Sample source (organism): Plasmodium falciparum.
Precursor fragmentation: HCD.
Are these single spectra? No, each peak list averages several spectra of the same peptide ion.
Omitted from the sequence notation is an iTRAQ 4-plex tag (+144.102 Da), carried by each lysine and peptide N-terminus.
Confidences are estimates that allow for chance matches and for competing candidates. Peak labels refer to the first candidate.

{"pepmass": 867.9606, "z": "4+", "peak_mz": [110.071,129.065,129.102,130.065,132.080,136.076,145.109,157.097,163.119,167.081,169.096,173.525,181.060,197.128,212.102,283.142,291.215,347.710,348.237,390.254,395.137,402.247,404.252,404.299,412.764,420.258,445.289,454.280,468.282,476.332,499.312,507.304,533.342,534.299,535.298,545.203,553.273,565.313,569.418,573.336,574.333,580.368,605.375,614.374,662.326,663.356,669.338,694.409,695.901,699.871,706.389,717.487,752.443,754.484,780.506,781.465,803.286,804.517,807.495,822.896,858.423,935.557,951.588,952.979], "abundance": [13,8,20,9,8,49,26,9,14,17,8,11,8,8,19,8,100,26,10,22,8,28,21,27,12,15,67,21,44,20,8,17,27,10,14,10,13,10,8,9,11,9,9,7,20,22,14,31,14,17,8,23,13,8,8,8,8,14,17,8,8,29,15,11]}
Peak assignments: 291.215 y1 +K, 348.237 y2 +G, 445.289 y3 +P, 717.487 y4 +K, 804.517 y5 +S, 951.588 y6 +F, 614.374 y8 2+ +YL, 695.901 y9 2+ +Y, 580.368 b2 +KY, 694.409 b3 +N, 347.710 b3 2+, 807.495 b4 +I, 404.252 b4 2+, 935.557 b5 +Q, 468.282 b5 2+, 565.313 b7-NH3 2+, 212.102 int. PN, 507.304 int. FSK, 545.203 int. PNMSD, 136.076 imm. Y, 145.109 whole tag
Rank 1: KYNIQPNMSDEEIIDYYLFSKPGK
Reliability: 99%
Calculated monoisotopic mass: 3467.8134 Da
Source protein: Adenosine deaminase (ADA, Q8IJA9)
Location: 64-87
Species: Plasmodium falciparum
Order not fixed by the main ion series: K1-Y2, P6-D15, Y17-L18